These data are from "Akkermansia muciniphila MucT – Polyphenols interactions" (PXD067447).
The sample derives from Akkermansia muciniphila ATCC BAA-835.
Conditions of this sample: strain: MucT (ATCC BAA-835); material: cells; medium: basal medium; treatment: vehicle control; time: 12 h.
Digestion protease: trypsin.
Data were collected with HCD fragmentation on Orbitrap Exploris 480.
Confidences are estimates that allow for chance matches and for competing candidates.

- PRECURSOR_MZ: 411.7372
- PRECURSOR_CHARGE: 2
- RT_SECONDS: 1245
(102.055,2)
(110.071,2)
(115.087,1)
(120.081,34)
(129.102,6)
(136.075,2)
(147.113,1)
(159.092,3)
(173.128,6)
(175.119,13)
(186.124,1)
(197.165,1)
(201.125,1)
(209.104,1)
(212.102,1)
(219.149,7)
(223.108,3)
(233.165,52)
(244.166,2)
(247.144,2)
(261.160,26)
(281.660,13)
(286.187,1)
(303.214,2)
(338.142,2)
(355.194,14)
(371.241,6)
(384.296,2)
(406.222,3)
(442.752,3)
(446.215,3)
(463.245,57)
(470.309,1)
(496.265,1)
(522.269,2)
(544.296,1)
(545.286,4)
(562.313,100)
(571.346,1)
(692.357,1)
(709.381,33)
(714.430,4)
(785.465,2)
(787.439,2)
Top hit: LFVGCKR [secure, 99%]
Bond coverage: 6 of 6; Precursor neutral mass: 821.460 Da; Cleavage: one end was not made by the enzyme; Order not shown by the fragments: none
Marked peaks: 120.081 = imm(F), 175.119 = y1, 219.149 = FV-CO internal, 233.165 = a2, 247.144 = FV internal, 261.160 = b2, 281.660 = y5++, 286.187 = y2-NH3, 303.214 = y2, 355.194 = y6++, 406.222 = y3, 446.215 = y4-NH3, 463.245 = y4, 545.286 = y5-NH3, 562.313 = y5, 692.357 = y6-NH3, 709.381 = y6